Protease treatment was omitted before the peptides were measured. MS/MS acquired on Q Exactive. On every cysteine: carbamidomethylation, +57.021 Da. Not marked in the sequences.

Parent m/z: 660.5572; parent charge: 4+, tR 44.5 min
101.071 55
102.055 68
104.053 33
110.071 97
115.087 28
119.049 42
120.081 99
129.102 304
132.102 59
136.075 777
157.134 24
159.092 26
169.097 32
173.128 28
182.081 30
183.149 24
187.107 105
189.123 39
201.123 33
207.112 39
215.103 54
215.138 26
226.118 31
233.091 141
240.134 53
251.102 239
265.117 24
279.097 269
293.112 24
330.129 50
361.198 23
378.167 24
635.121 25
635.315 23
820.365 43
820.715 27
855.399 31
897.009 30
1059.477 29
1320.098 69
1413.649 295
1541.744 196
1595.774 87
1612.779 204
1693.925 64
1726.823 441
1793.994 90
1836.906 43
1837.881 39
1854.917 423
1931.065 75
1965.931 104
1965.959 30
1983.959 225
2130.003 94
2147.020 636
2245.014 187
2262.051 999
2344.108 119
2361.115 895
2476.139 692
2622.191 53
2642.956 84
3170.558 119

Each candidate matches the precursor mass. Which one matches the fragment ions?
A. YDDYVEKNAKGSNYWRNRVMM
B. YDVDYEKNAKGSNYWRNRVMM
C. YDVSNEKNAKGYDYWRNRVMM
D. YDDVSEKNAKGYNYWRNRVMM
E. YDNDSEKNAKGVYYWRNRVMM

YDVDYEKNAKGSNYWRNRVMM, candidate B. Matched b and y ions: 10 for A, 12 for B, 5 for C, 5 for D and 3 for E.

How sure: 0.99
Ion assignments: y11 = 1413.649, y12 = 1541.744, y13 = 1612.779, y14 = 1726.823, y15 = 1854.917, y16 = 1983.959, y17 = 2147.020, y18 = 2262.051, y19 = 2361.115, y20 = 2476.139, b2 = 279.097, b3 = 378.167, y14-NH3++ = 855.399, y15-H2O = 1836.906, y15-NH3 = 1837.881, y16-H2O = 1965.959, y17-NH3 = 2130.003, y18-NH3 = 2245.014, y19-NH3 = 2344.108, a2 = 251.102, int DV-CO = 187.107, int DV = 215.103, int YE-CO = 265.117, int YE = 293.112, int DVD = 330.129, E immonium = 102.055, M immonium = 104.053, Y immonium = 136.075, W immonium = 159.092